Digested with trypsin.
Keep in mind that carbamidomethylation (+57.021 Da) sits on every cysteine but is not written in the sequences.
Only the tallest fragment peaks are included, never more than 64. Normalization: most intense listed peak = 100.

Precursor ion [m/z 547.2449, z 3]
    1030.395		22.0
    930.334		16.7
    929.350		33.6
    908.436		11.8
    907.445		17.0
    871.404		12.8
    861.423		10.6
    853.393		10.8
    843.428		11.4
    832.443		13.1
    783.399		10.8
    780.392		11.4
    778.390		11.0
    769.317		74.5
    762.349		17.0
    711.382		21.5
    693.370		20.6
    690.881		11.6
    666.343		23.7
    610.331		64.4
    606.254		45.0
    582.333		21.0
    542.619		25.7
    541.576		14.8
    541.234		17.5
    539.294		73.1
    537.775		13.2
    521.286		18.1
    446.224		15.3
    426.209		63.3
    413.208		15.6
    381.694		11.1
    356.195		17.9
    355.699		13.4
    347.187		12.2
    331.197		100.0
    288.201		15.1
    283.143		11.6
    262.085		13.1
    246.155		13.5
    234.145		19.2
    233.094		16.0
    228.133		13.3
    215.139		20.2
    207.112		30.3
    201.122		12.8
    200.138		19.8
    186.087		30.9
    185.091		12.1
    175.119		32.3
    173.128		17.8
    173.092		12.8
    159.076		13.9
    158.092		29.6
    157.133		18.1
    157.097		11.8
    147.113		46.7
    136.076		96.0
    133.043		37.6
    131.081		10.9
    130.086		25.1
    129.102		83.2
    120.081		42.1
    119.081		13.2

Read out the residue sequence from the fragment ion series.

Given a precursor m/z of 547.2449 and a charge of 3+, the neutral mass equals 1638.713 Da.

The y ions, taken from the C-terminus, build up from water plus a proton (19.018):
y1 147.113: +128.095 = K
y2 234.145: +87.032 = S
y3 331.197: +97.052 = P
y4 446.224: +115.027 = D
y5 606.254: +160.030 = C(+57.02)
y6 769.317: +163.063 = Y
y7 929.350: +160.033 = C(+57.02)
y8 1030.395: +101.045 = T
Subtract the last y ion from the whole peptide (MH+): 609.33 = residues left unassigned

b ladder from the N-terminus, baseline proton = 1.007:
b? 426.209: +425.202 = residues left unassigned
b? 539.294: +113.085 = L/I
b? 610.331: +71.037 = A
b? 711.382: +101.051 = T
b? 871.404: +160.022 = C(+57.02)

Sequence with mass gaps: <gap 425.202>LATCYCDPSK. Each L may be isoleucine.

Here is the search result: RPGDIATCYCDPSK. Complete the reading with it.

The gap of 425.202 is RPGD, calculated 425.202.
The whole peptide comes to 1638.713 Da, against 1638.713 measured.

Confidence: 0.99
Peak assignments:
331.20 → y3
136.08 → imm(Y)
129.10 → y1-H2O
769.32 → y6
539.29 → b5
610.33 → b6
426.21 → b4
147.11 → y1
606.25 → y5
133.04 → imm(C(cam))
929.35 → y7
130.09 → y1-NH3
1030.40 → y8
711.38 → b7
582.33 → a6
693.37 → b7-H2O
234.15 → y2
521.29 → b5-H2O
356.20 → b7(2+)
446.22 → y4
262.09 → internal TC
173.09 → internal AT
871.40 → b8
347.19 → b7-H2O(2+)
185.09 → internal PS
157.10 → y3-H2O(2+)
853.39 → b8-H2O